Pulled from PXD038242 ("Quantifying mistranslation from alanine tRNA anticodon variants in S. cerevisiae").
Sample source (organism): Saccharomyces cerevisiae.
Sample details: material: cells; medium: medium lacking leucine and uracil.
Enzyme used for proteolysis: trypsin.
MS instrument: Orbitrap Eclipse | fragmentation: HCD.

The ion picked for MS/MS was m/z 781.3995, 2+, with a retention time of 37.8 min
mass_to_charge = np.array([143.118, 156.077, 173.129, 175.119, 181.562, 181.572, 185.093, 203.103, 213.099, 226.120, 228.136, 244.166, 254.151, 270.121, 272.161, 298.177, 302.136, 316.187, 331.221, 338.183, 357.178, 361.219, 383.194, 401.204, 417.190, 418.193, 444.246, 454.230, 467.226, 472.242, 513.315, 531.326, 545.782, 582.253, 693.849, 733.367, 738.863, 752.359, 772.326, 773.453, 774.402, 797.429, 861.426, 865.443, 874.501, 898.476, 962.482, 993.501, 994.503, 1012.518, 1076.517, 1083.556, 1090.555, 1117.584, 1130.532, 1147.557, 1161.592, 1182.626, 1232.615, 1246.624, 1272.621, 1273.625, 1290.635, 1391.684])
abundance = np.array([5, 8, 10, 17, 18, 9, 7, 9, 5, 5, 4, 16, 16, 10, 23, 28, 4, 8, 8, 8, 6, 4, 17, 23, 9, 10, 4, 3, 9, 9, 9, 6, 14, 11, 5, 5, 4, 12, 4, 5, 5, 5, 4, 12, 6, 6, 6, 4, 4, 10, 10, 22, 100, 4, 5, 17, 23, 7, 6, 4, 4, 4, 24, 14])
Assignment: K[+42.0106]TEAPQLK[+42.0106]DEYR (good)
Modifications: acetylation on K1 and acetylation on K8 | Chemical formula: C68H108N18O24 | Theoretical neutral mass: 1560.7784 Da | Error: +3.9 ppm | Bonds covered: 11 of 11 | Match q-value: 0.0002 | From protein: Casein kinase I homolog 2 (YCK2, P23292) | Position in protein: 110-121
Fragment ions: 143.118 [a1], 175.119 [y1], 226.120 [int(PQ)], 244.166 [a2], 254.151 [b2-H2O], 272.161 [b2], 302.136 [int(TEA)], 338.183 [y2], 383.194 [b3-H2O], 401.204 [b3], 444.246 [a4], 454.230 [b4-H2O], 467.226 [y3], 472.242 [b4], 545.782 [y8(2+)], 582.253 [y4], 752.359 [y5], 865.443 [y6], 993.501 [y7], 994.503 [y7+i], 1090.555 [y8], 1161.592 [y9], 1272.621 [y10-H2O], 1273.625 [y10-H2O+i], 1290.635 [y10], 1391.684 [y11]